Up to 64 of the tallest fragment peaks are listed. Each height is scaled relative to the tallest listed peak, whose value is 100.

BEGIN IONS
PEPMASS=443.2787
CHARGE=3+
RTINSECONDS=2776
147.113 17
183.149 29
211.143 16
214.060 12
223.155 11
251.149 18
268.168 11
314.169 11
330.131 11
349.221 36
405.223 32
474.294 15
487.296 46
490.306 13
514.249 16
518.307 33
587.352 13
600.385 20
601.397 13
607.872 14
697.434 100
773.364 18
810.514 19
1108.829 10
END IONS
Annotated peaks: 487.296 [y(4)] | 600.385 [y(5) +I] | 697.434 [y(6) +P] | 349.221 [y(6)++] | 810.514 [y(7) +L] | 474.294 [y(8)++ +H] | 607.872 [y(11)++ +PAV] | 211.143 [b(2) +LP] | 518.307 [b(5) +AVH] | 183.149 [a(2)] | 223.155 [internal-HL-CO] | 251.149 [internal-HL] | 405.223 [internal-PAVH]
Match: LPAVHLPIAIQR
Probability correct: 99%
Mods: none
Elemental formula: C62H106N18O14
Share of listed intensity explained: 73%
Bonds covered: 7 of 11
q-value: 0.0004
Protein match: PHD-type domain-containing protein (athp-1, Q18605)
Protein positions: 1005-1016
Organism: Caenorhabditis elegans
Precursor neutral mass: 1326.814 Da

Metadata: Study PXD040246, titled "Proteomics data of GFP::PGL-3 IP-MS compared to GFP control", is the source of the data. Sampled organism(s): Caenorhabditis elegans. Experimental condition: material: embryos; treatment: heat stress (26 °C); extract: GFP-Trap immunoprecipitation. For digestion, trypsin was used. Fragmentation: HCD; instrument: Orbitrap Exploris 480.